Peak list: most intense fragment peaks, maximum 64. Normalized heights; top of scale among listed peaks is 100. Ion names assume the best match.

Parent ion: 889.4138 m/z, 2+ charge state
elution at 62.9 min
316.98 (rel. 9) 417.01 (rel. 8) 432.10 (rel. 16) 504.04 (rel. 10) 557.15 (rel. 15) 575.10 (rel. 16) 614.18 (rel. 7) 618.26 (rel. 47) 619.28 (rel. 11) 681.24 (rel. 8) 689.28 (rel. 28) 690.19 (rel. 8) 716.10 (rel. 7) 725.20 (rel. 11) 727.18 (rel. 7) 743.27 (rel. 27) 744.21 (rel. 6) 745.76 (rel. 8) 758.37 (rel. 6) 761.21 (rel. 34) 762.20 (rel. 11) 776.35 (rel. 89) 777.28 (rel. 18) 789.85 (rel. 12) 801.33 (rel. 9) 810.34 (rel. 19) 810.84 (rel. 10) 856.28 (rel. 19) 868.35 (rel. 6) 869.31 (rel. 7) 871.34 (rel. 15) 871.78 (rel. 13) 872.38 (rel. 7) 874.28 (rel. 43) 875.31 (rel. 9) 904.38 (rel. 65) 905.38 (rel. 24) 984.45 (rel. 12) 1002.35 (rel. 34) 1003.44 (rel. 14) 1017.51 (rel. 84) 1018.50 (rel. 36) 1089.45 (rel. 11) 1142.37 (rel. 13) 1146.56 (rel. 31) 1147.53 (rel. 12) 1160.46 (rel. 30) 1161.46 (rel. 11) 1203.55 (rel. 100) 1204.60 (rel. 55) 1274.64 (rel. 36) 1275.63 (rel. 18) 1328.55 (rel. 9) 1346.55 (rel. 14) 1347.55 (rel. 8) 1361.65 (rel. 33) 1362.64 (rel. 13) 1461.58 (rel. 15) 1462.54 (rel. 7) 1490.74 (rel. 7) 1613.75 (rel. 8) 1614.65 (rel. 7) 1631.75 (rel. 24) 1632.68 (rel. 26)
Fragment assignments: y(4) = 432.10, y(5) +W = 618.26, y(6) +A = 689.28, y(7) +S = 776.35, y(8) +Q = 904.38, y(9) +I = 1017.51, y(10) +E = 1146.56, y(11) +G = 1203.55, y(12) +A = 1274.64, y(13) +S = 1361.65, y(13)^2+ = 681.24, y(14) +E = 1490.74, y(14)^2+ = 745.76, y(15)^2+ +E = 810.34, b(4) = 417.01, b(5) +S = 504.04, b(6) +A = 575.10, b(8) +GE = 761.21, b(9) +I = 874.28, b(10) +Q = 1002.35, b(11) +S = 1089.45, b(12) +A = 1160.46, b(13) +W = 1346.55, b(14) +D = 1461.58, b(16) +GI = 1631.75, y(7)-H2O = 758.37, y(15)-H2O^2+ = 801.33, b(6)-H2O = 557.15, b(7)-H2O = 614.18, b(8)-H2O = 743.27, b(9)-H2O = 856.28, b(10)-H2O = 984.45, b(12)-H2O = 1142.37, b(13)-H2O = 1328.55, b(16)-H2O = 1613.75, y(5) 13C = 619.28, y(6) 13C = 690.19, b(8)-H2O 13C = 744.21, b(8) 13C = 762.20, y(7) 13C = 777.28, b(9) 13C = 875.31, y(8) 13C = 905.38, b(10) 13C = 1003.44, y(9) 13C = 1018.50, y(10) 13C = 1147.53, b(12) 13C = 1161.46, y(11) 13C = 1204.60, y(12) 13C = 1275.63, b(13) 13C = 1347.55, y(13) 13C = 1362.64, b(14) 13C = 1462.54, b(16) 13C = 1632.68
Call: SAEESAGEIQSAWDGIK (99%)
Theoretical neutral mass: 1776.8166 Da; Share of listed intensity explained: 92%; Bonds covered: 14 of 16; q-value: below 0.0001; Order not fixed by the main ion series: S1-A2, G15-I16

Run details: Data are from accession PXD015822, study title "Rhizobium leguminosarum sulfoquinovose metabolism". Material from Rhizobium cf. leguminosarum was analysed. Conditions of this sample: material: whole cell lysate; treatment: sulfoquinovose. The enzyme used for digestion was trypsin. These are CID spectra acquired on LTQ Orbitrap Elite. Low-resolution MS/MS; allow 0.5 m/z on fragment masses.